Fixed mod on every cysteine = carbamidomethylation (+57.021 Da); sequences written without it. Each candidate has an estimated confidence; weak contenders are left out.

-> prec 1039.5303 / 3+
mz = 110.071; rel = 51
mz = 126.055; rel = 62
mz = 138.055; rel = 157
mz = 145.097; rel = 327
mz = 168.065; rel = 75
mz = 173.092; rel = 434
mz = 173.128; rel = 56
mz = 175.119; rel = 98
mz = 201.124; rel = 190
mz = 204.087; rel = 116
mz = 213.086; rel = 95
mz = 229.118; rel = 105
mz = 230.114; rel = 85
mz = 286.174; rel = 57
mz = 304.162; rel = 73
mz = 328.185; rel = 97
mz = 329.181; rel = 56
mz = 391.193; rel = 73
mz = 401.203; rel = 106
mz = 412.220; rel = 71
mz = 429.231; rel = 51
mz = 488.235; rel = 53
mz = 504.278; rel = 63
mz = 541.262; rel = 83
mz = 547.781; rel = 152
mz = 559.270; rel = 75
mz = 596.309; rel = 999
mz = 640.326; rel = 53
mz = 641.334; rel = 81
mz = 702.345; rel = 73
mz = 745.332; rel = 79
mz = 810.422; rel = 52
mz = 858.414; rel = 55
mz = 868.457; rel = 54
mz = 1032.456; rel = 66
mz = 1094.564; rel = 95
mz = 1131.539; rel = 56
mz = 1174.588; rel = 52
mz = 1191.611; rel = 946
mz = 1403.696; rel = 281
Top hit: TALDSAADITQVTVLDVPDPPENLHLSER - 99%
Formula: C134H218N36O49
Cleavages seen: 16 of 28
Source protein: Neural cell adhesion molecule L1-like protein (CHL1, O00533)
Species: Homo sapiens
What each peak is: y1 at 175.119 | y2 at 304.162 | y3 at 391.193 | y4 at 504.278 | y5 at 641.334 | y7 at 868.457 | y9 at 1094.564 | y9²⁺ at 547.781 | y10 at 1191.611 | y10²⁺ at 596.309 | y12 at 1403.696 | y12²⁺ at 702.345 | b2 at 173.092 | b3 at 286.174 | b4 at 401.203 | b5 at 488.235 | b6 at 559.270 | b8 at 745.332 | b9 at 858.414 | y10-NH3 at 1174.588 | b6-H2O at 541.262 | a2 at 145.097 | internal-VT-CO at 173.128 | internal-VT at 201.124 | internal-PD at 213.086 | internal-LD at 229.118 | internal-TQ at 230.114 | internal-VLD at 328.185 | internal-TQV at 329.181 | internal-TVLD at 429.231 | imm H at 110.071

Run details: Sample from Homo sapiens. Recorded for this sample: material: cerebrospinal fluid; method: label-free nanoLC-MS/MS, Q Exactive DDA Top12. The technique used to fragment the peptides was HCD.